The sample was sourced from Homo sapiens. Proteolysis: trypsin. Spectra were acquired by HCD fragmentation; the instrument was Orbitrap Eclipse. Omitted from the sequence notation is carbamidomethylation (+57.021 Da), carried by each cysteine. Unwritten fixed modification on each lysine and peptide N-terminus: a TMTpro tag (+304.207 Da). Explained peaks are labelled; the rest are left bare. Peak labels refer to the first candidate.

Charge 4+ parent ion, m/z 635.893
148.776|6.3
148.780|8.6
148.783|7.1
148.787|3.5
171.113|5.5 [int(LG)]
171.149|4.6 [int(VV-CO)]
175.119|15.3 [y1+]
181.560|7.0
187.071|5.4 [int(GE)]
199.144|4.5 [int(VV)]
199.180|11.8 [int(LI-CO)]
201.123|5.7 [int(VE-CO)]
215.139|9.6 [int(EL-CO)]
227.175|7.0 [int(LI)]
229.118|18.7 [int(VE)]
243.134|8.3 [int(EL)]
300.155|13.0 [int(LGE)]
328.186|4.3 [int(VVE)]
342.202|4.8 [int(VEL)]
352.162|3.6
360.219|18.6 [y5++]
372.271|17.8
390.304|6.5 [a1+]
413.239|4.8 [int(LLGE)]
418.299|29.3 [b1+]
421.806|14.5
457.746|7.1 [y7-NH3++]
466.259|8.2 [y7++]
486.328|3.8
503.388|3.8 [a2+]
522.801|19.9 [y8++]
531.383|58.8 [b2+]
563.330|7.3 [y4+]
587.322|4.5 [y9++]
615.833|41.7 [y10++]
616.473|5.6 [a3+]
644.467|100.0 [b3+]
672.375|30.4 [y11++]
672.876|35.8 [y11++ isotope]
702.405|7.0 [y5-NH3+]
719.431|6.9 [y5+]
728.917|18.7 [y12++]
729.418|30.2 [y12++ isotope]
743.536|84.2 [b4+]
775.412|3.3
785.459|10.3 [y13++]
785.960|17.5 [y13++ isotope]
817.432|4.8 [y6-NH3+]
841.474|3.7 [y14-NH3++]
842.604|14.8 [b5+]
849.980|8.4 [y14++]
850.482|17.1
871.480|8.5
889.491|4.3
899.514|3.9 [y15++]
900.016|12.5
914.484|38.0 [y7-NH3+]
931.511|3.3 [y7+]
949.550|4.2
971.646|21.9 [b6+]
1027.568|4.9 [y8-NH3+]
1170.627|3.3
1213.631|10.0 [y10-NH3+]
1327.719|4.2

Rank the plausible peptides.
LLIVVELLLGEIPDRLQFR (very strong)